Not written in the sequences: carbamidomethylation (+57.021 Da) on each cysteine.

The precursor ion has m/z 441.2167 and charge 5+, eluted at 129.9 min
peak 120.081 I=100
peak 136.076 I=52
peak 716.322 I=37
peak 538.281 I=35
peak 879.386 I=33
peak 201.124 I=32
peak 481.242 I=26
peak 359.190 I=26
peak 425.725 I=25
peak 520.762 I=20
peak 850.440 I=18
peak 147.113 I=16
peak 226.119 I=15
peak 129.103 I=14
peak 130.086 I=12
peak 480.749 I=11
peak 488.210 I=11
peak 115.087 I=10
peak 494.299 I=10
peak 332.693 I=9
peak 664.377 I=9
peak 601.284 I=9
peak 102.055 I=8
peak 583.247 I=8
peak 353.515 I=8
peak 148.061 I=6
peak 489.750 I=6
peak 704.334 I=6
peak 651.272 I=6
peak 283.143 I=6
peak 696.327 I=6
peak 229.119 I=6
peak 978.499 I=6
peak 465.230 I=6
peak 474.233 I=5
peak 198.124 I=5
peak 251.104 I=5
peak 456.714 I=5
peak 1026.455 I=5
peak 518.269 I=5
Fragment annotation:
102.055 imm E
120.081 imm F
129.103 y1-H2O
130.086 y1-NH3
136.076 imm Y
147.113 y1
198.124 internal-PQ-CO
201.124 a2
226.119 internal-PQ
229.119 b2
283.143 internal-PQG
332.693 y5++
359.190 y9+++
425.725 y7++
474.233 internal-FTPQ
480.749 y8-H2O++
481.242 y8-NH3++
488.210 internal-RESD
489.750 y8++
518.269 internal-FRVD
538.281 y9++
664.377 y5
716.322 b6
850.440 y7
879.386 b7
978.499 y8
1026.455 b8
Proposed sequence: DIRESDYFTPQGEFRVDK
Match probability: 99%
Error: +3.7 ppm; Explained intensity: 84%; Order not shown by the fragments: D1-I2, R3-D6, G12-E13, F14-D17

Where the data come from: Sample source (organism): Homo sapiens. Sample details: material: colorectal tissue, microdissected cells (FFPE); clinical group: adenoma. Protein cleavage by trypsin. MS/MS fragmentation: HCD.